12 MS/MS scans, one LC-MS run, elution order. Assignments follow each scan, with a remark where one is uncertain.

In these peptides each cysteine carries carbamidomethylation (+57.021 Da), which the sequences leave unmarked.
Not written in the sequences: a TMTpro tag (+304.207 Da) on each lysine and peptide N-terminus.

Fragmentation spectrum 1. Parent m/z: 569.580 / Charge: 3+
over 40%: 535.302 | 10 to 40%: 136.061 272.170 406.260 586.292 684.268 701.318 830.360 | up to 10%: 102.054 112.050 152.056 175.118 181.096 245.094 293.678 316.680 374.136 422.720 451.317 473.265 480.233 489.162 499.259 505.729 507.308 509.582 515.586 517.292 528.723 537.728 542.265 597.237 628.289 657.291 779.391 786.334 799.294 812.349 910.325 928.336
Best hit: TEPM(+15.99)EDSGTS(+79.97)PR
Assignment confidence: fairly high
PTMs: oxidation on M4 and phosphorylation on S10
Chemical formula: C59[13C]7H109N16[15N]2O30PS
Observed mass: 1705.718 Da
Residues whose order the peaks leave open: P3-M4, G8-S10
Fragment annotation: 175.118 -> y1, 272.170 -> y2, 597.237 -> y5, 684.268 -> y6, 799.294 -> y7, 928.336 -> y8, 406.260 -> b1, 535.302 -> b2, 779.391 -> b4, 499.259 -> y5-H3PO4, 586.292 -> y6-H3PO4, 701.318 -> y7-H3PO4, 830.360 -> y8-H3PO4, 910.325 -> y8-H2O, 537.728 -> y10-H3PO4 2+, 517.292 -> b2-H2O, 507.308 -> a2, 245.094 -> int(PM(+15.99)), 374.136 -> int(EPM(+15.99)), 489.162 -> int(PM(+15.99)ED), 102.054 -> Imm-E

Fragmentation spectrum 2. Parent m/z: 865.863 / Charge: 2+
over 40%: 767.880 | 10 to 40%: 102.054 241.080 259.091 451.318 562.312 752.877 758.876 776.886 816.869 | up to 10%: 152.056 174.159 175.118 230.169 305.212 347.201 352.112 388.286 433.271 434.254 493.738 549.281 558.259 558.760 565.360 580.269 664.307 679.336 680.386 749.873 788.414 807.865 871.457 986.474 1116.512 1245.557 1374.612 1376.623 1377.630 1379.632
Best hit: EDDT(+79.97)AS(+79.97)ISTATR
Assignment confidence: very low
Also possible: EDDT(+79.97)ASIS(+79.97)TATR - very low; EDDT(+79.97)ASIST(+79.97)ATR - very low
The site of the modification is ambiguous.
Observed mass: 1729.711 Da
Fragment annotation, taking the likeliest candidate: 175.118 -> y1, 347.201 -> y3, 434.254 -> b1, 549.281 -> b2, 664.307 -> b3, 788.414 -> y8-H3PO4, 816.869 -> precursor-H3PO4 2+, 102.054 -> Imm-E, 305.212 -> tag ion

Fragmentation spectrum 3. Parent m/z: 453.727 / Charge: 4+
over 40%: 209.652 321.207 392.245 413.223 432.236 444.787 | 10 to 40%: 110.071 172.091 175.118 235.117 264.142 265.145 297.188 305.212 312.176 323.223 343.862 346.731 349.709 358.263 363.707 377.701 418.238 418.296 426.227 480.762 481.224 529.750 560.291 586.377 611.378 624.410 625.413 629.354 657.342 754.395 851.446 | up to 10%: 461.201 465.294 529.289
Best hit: SPAS(+79.97)PHPPPFTHR
Assignment confidence: fairly high
PTMs: phosphorylation on S4
Chemical formula: C73[13C]7H120N21[15N]2O23P
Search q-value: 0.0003
Observed mass: 1810.879 Da
Residues whose order the peaks leave open: P2-H6
Fragment annotation: 175.118 -> y1, 312.176 -> y2, 413.223 -> y3, 560.291 -> y4, 657.342 -> y5, 754.395 -> y6, 377.701 -> y6 2+, 851.446 -> y7, 426.227 -> y7 2+, 392.245 -> b1, 481.224 -> b6 2+, 529.750 -> b7 2+, 629.354 -> b4-H3PO4, 432.236 -> b6-H3PO4 2+, 480.762 -> b7-H3PO4 2+, 529.289 -> b8-H3PO4 2+, 235.117 -> int(PH), 110.071 -> Imm-H, 305.212 -> tag ion

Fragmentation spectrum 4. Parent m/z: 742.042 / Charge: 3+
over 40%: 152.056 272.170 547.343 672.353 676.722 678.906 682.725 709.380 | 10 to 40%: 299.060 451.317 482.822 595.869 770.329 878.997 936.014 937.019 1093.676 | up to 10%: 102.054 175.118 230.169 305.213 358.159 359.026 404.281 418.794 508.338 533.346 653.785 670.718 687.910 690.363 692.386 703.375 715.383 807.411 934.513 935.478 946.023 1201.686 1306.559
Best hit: VKQEPPS(+79.97)PPHS(+79.97)PR
Assignment confidence: high
PTMs: phosphorylation on S7 and phosphorylation on S11
Chemical formula: C80[13C]14H154N22[15N]4O31P2
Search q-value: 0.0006
Observed mass: 2223.104 Da
Residues whose order the peaks leave open: P6-S7, P8-S11
Fragment annotation: 175.118 -> y1, 272.170 -> y2, 770.329 -> y6, 404.281 -> b1, 418.794 -> b2 2+, 482.822 -> b3 2+, 1093.676 -> b4, 547.343 -> b4 2+, 595.869 -> b5 2+, 672.353 -> y6-H3PO4, 678.906 -> b7-H3PO4 2+, 709.380 -> precursor-H3PO4 3+, 102.054 -> Imm-E, 305.213 -> tag ion

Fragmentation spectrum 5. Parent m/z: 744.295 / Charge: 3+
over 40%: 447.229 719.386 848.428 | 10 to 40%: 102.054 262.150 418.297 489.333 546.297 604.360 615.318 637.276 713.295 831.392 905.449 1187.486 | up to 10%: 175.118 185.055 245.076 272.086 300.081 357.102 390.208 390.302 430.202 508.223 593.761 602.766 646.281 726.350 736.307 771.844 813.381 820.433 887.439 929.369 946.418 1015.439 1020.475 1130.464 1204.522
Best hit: LADDEGDS(+79.97)DSES(+79.97)VGQSR
Assignment confidence: high
PTMs: phosphorylation on S8 and phosphorylation on S12
Chemical formula: C75[13C]7H134N22[15N]2O44P2
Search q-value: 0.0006
Observed mass: 2229.863 Da
Residues whose order the peaks leave open: S8-D9, S10-E11
Fragment annotation: 175.118 -> y1, 262.150 -> y2, 390.208 -> y3, 447.229 -> y4, 546.297 -> y5, 713.295 -> y6, 929.369 -> y8, 418.297 -> b1, 489.333 -> b2, 604.360 -> b3, 719.386 -> b4, 848.428 -> b5, 905.449 -> b6, 1020.475 -> b7, 430.202 -> y4-NH3, 615.318 -> y6-H3PO4, 831.392 -> y8-H3PO4, 946.418 -> y9-H3PO4, 887.439 -> b6-H2O, 1204.522 -> b9-H3PO4, 390.302 -> a1, 820.433 -> a5, 245.076 -> int(DE), 102.054 -> Imm-E

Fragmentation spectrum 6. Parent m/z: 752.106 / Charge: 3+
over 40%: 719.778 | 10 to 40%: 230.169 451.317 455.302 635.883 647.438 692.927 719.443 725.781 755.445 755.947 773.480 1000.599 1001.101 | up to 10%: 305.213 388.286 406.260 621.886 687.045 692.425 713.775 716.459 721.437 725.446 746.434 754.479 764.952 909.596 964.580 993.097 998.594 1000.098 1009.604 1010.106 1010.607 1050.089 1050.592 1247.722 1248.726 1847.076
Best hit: TAKPTYLGS(+79.97)PVK
Assignment confidence: high
PTMs: phosphorylation on S9
Chemical formula: C82[13C]21H172N17[15N]6O29P
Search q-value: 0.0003
Observed mass: 2253.296 Da
Residues whose order the peaks leave open: A2-K3, P4-Y6, G8-S9, P10-V11
Fragment annotation: 451.317 -> y1, 647.438 -> y3, 406.260 -> b1, 909.596 -> b3, 455.302 -> b3 2+, 635.883 -> b6 2+, 692.425 -> b7 2+, 716.459 -> y4-H3PO4, 773.480 -> y5-H3PO4, 1247.722 -> y9-H3PO4, 755.445 -> b9-H3PO4 2+, 719.443 -> precursor-H3PO4 3+, 305.213 -> tag ion, 692.927 -> b7 2+ 13C, 755.947 -> b9-H3PO4 2+ 13C, 1248.726 -> y9-H3PO4 13C

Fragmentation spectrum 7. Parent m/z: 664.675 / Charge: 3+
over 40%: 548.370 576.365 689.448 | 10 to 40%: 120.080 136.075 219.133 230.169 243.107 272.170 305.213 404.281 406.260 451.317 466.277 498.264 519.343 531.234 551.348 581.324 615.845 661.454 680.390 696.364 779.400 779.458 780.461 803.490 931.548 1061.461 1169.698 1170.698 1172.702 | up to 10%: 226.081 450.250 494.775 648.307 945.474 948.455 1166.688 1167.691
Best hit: TIGLNQPST(+79.97)PTHAASI
Assignment confidence: fairly high
Also possible: TIGLNQPS(+79.97)TPTHAASI - very low
The site of the modification is ambiguous.
PTMs: phosphorylation on T9
Chemical formula: C77[13C]7H140N21[15N]2O30P
Observed mass: 1991.003 Da
Cleavage: one end was not made by the enzyme
Residues whose order the peaks leave open: P7-T9, P10-T11, H12-A14, S15-I16
Fragment annotation, taking the likeliest candidate: 219.133 -> y2, 498.264 -> y5, 696.364 -> y7, 1061.461 -> y10, 531.234 -> y10 2+, 406.260 -> b1, 519.343 -> b2, 576.365 -> b3, 689.448 -> b4, 803.490 -> b5, 931.548 -> b6, 779.400 -> y8-H3PO4, 548.370 -> a3, 661.454 -> a4, 243.107 -> int(NQ), 305.213 -> tag ion

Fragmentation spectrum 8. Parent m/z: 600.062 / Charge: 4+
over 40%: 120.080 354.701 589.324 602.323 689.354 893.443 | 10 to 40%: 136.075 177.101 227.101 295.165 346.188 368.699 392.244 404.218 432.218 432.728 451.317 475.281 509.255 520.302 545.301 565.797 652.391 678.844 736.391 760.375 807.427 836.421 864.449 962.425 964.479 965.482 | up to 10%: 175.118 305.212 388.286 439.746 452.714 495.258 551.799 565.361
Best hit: ST(+79.97)PPHLIPEYPESNK
Assignment confidence: fairly high
PTMs: phosphorylation on T2
Chemical formula: C93[13C]14H168N21[15N]4O34P
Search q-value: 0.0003
Observed mass: 2396.219 Da
Residues whose order the peaks leave open: T2-H5, P8-E9, P11-E12
Fragment annotation: 451.317 -> y1, 565.361 -> y2, 652.391 -> y3, 439.746 -> y5 2+, 392.244 -> b1, 452.714 -> b5 2+, 509.255 -> b6 2+, 565.797 -> b7 2+, 678.844 -> b9 2+, 760.375 -> b10 2+, 807.427 -> y11-NH3 2+, 475.281 -> b2-H3PO4, 136.075 -> Imm-Y, 305.212 -> tag ion

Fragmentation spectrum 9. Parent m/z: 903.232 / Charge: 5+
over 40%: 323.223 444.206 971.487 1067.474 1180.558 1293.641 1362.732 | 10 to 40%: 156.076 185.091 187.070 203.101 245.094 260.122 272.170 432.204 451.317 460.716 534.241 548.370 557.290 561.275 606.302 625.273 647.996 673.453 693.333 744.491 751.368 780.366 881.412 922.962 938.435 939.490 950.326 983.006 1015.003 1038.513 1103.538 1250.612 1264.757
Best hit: ADM(+15.99)ANEDLLSDGTNEN(+0.98)ESGFWDSFKWGFSGQK
Assignment confidence: very low
Also possible: ADM(+15.99)ANEDLLSDGTN(+0.98)ENESGFWDSFKWGFSGQK - very low; ADM(+15.99)ANEDLLSDGTNENESGFWDSFKWGFSGQK selected as M+1 - very low; ADM(+15.99)ANEDLLSDGTNENESGFWDSFKWGFSGQ(+0.98)K - very low
Deamidation and a 13C precursor both add about 1 Da.
Observed mass: 4511.124 Da
Fragment annotation, taking the likeliest candidate: 451.317 -> y1, 1067.474 -> b7, 1180.558 -> b8, 1293.641 -> b9, 939.490 -> y11-NH3 2+

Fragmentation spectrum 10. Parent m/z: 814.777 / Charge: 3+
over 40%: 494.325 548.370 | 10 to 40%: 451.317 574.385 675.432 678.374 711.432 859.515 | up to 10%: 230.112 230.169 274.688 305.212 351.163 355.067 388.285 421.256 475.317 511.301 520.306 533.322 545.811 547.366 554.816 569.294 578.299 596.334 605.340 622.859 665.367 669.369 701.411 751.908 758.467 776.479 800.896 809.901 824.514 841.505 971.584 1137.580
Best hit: GLVTTT(+79.97)PTSTQFLYPK
Assignment confidence: fairly high
PTMs: phosphorylation on T6
Chemical formula: C97[13C]14H179N20[15N]4O34P
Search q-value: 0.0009
Observed mass: 2441.309 Da
Cleavage: one end was not made by the enzyme
Residues whose order the peaks leave open: G1-L2, T6-Q11
Fragment annotation: 451.317 -> y1, 548.370 -> y2, 274.688 -> y2 2+, 711.432 -> y3, 824.514 -> y4, 971.584 -> y5, 475.317 -> b2, 574.385 -> b3, 675.432 -> b4, 776.479 -> b5, 758.467 -> b5-H2O, 859.515 -> b6-H3PO4, 1137.580 -> b8-H2O, 230.112 -> int(TQ), 305.212 -> tag ion

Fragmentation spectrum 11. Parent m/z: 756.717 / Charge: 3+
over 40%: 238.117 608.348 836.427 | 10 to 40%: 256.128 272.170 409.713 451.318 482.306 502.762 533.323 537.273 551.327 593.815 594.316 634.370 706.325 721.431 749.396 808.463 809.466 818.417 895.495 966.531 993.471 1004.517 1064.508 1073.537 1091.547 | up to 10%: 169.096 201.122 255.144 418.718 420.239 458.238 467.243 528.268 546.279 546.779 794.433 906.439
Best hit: DLTDSPASLASSLGS(+79.97)PLPR
Assignment confidence: high
PTMs: phosphorylation on S15
Chemical formula: C88[13C]7H160N23[15N]2O36P
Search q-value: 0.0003
Observed mass: 2267.129 Da
Residues whose order the peaks leave open: P6-A7, S12-L13, G14-S15, P16-L17, P18-R19
Fragment annotation: 272.170 -> y2, 482.306 -> y4, 706.325 -> y6, 906.439 -> y8, 993.471 -> y9, 1064.508 -> y10, 420.239 -> b1, 533.323 -> b2, 634.370 -> b3, 749.396 -> b4, 836.427 -> b5, 1004.517 -> b7, 1091.547 -> b8, 255.144 -> y2-NH3, 551.327 -> y5-H3PO4, 608.348 -> y6-H3PO4, 721.431 -> y7-H3PO4, 808.463 -> y8-H3PO4, 895.495 -> y9-H3PO4, 966.531 -> y10-H3PO4, 818.417 -> b5-H2O, 1073.537 -> b8-H2O, 169.096 -> int(PA), 201.122 -> int(SL), 238.117 -> int(SPA-H2O), 256.128 -> int(SPA)

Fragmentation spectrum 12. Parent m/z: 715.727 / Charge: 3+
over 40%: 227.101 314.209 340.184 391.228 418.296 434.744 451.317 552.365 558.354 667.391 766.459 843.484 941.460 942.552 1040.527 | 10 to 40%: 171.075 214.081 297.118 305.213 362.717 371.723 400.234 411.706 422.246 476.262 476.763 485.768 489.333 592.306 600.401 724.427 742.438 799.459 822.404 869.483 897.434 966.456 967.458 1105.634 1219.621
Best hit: LS(+79.97)LQDVPELVDTK
Assignment confidence: fairly high
PTMs: phosphorylation on S2
Chemical formula: C80[13C]14H160N17[15N]4O32P
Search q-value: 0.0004
Observed mass: 2144.159 Da
Residues whose order the peaks leave open: S2-D5, P7-L9
Fragment annotation: 451.317 -> y1, 552.365 -> y2, 667.391 -> y3, 766.459 -> y4, 1105.634 -> y7, 418.296 -> b1, 941.460 -> b5, 1040.527 -> b6, 600.401 -> b3-H3PO4, 843.484 -> b5-H3PO4, 942.552 -> b6-H3PO4, 227.101 -> int(PE), 340.184 -> int(PEL), 305.213 -> tag ion

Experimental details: Digestion: trypsin. The data were collected using HCD fragmentation.